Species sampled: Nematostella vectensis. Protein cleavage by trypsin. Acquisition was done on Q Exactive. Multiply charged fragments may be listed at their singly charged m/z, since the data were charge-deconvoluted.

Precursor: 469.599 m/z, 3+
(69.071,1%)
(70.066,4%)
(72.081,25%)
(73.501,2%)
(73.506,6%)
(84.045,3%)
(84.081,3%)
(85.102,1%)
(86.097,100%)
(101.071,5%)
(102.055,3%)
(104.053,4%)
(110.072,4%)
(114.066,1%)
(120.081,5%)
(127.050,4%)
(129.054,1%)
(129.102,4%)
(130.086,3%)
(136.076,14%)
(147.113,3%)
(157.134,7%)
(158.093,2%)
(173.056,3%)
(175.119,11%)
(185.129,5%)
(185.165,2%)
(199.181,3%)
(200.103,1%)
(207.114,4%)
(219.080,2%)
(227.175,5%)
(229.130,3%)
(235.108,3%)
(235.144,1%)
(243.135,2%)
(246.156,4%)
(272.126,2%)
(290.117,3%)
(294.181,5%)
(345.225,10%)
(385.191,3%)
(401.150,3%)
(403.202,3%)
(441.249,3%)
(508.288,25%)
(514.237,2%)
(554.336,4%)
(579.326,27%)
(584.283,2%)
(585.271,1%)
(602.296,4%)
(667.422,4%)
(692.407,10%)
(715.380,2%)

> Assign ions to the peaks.
175.12 y1 +R, 246.16 y2 +A, 345.23 y3 +V, 508.29 y4 +Y, 579.33 y5 +A, 692.41 y6 +L, 185.13 b2 +LA, 602.30 b6, 715.38 b7 +I, 158.09 y1-NH3, 229.13 y2-NH3, 514.24 b5-NH3, 584.28 b6-H2O, 585.27 b6-NH3, 157.13 a2, 199.18 int(IL-CO), 200.10 int(AQ), 207.11 int(AY-CO), 219.08 int(SM), 227.18 int(IL), 235.11 int(AY), 290.12 int(SMA), 403.20 int(SMAI), 72.08 imm. V, 84.05 imm. Q-NH3, 86.10 imm. L/I, 101.07 imm. Q, 104.05 imm. M, 136.08 imm. Y

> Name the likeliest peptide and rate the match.
  LAQSMAILAYVAR (confidence 0.99)

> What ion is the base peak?
At m/z 86.097: imm. L/I, corresponding to the immonium ion of leucine or isoleucine.

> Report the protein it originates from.
Glutathione transferase (NEMVEDRAFT_v1g113255, A7SCI4), residues 65 to 77.

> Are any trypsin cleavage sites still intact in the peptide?
Missed cleavages: none.